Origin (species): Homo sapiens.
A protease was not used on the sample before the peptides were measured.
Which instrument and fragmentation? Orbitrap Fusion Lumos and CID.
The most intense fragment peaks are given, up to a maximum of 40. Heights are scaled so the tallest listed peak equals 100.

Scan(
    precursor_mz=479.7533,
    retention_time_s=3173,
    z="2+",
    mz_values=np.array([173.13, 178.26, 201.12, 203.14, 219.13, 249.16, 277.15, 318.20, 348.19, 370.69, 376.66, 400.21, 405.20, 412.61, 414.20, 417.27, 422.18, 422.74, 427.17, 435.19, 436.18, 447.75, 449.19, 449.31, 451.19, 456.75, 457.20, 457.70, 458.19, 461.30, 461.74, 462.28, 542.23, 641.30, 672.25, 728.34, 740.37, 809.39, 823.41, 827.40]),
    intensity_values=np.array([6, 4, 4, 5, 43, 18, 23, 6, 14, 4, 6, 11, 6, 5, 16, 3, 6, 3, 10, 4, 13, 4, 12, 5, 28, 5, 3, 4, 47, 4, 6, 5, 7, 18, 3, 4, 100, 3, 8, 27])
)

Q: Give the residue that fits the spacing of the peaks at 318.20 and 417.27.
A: The two peaks differ by 99.07; this matches valine (V), residue mass 99.07.

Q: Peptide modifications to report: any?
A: The answer is no.

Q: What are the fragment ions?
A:
y2+: 219.13
y3+: 318.20
y4+: 417.27
b5+: 542.23
b6+: 641.30
b7+: 740.37
b7++: 370.69
b8+: 827.40
b8++: 414.20
y2-H2O+: 201.12
b8-H2O+: 809.39
b8-H2O++: 405.20

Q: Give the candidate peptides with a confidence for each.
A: FGHAEVVSL
Reliability: 95%